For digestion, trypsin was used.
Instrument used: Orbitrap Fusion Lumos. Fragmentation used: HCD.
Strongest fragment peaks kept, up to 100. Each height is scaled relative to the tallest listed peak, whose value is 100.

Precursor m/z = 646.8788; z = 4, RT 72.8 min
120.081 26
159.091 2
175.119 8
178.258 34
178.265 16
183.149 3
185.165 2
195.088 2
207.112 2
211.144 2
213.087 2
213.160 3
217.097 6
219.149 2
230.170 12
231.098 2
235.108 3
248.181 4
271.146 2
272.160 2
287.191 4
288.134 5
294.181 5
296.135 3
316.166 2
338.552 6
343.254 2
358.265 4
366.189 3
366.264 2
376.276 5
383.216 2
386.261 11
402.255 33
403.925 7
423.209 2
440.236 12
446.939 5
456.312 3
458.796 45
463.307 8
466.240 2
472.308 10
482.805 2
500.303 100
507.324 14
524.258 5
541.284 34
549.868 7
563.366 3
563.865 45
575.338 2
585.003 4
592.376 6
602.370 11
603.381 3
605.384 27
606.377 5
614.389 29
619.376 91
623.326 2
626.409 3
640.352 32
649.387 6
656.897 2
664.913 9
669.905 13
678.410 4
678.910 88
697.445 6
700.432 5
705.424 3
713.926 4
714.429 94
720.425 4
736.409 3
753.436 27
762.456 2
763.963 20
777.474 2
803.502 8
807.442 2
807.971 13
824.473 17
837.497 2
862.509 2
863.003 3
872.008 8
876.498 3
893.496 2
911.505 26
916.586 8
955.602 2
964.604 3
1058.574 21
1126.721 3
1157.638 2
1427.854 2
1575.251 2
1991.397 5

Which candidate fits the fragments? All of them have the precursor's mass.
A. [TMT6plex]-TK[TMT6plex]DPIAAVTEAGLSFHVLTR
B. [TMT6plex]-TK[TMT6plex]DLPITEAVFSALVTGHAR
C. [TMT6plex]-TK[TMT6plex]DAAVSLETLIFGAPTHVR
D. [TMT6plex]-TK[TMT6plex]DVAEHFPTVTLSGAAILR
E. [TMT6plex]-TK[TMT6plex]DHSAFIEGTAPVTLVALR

Selected: B, [TMT6plex]-TK[TMT6plex]DLPITEAVFSALVTGHAR. Ion matches (b and y): 5 for A, 24 for B, 3 for C, 3 for D and 4 for E.

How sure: near certain
Ion assignments:
- 714.429: b9²⁺
- 678.910: b8²⁺
- 563.865: b6²⁺
- 458.796: b4²⁺
- 541.284: y5
- 402.255: b3²⁺
- 640.352: y6
- 614.389: b7²⁺
- 753.436: y7
- 605.384: b7-H2O²⁺
- 911.505: y9
- 120.081: F immonium
- 1058.574: y10
- 763.963: b10²⁺
- 824.473: y8
- 507.324: b5²⁺
- 669.905: b8-H2O²⁺
- 440.236: y4
- 230.170: intact tag
- 872.008: b12-H2O²⁺
- 803.502: b3
- 916.586: b4
- 175.119: y1
- 217.097: internal-FS-H2O
- 524.258: y5-NH3
- 1126.721: b6
- 705.424: b9-H2O²⁺
- 296.135: internal-TGH
- 366.189: y3-NH3
- 183.149: internal-LP-CO
- 736.409: y7-NH3
- 235.108: internal-FS
- 213.160: internal-LV
- 231.098: internal-TE
- 837.497: b11²⁺
- 383.216: y3
- 207.112: internal-FS-CO
- 213.087: internal-TE-H2O
- 1427.854: b9
- 893.496: y9-H2O
- 623.326: y6-NH3
- 211.144: internal-LP
- 1157.638: y11
- 185.165: internal-LV-CO
- 271.146: y5²⁺
- 272.160: internal-SAL
- 807.442: y8-NH3
- 423.209: y4-NH3
- 195.088: internal-GH